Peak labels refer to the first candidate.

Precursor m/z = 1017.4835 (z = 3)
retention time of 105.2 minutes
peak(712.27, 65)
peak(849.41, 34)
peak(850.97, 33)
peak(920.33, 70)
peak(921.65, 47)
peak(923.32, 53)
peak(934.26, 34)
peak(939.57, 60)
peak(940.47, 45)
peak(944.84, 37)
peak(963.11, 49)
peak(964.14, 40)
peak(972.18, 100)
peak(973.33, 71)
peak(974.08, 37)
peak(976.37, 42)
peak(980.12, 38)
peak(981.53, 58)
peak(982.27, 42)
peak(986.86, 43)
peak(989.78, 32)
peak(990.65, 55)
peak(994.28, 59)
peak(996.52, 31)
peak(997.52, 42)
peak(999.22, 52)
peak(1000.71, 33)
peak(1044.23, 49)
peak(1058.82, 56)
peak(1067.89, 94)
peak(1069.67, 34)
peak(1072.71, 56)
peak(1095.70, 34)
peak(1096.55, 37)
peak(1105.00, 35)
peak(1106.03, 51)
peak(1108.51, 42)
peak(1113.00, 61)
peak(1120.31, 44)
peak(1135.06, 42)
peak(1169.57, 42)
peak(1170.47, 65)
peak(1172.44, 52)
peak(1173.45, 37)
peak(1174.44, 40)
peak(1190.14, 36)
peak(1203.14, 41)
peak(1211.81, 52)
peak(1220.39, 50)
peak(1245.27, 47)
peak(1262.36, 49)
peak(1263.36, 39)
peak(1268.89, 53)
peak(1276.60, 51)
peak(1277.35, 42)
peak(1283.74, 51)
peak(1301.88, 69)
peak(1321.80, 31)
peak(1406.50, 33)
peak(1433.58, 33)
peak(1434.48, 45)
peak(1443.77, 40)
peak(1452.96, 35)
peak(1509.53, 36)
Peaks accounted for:
* 712.27 = y6
* 972.18 = y8
* 1172.44 = y10
* 1433.58 = y12
* 850.97 = y15^2+
* 994.28 = y18^2+
* 934.26 = b8
* 1262.36 = b11
* 1406.50 = b13
* 939.57 = b17^2+
* 989.78 = b18^2+
* 1113.00 = b20^2+
* 1169.57 = b21^2+
* 973.33 = y8 isotope
* 1173.45 = y10 isotope
* 1263.36 = b11 isotope
Best match: NEELDAMMKEASGPINFTVFLTMFGEK at M+1 [45%]
Observed mass: 3049.429 Da (M+1 peak)

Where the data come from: Digestion of the proteins employed trypsin. Dissociation method: CID. Fragment tolerance: 0.5 m/z.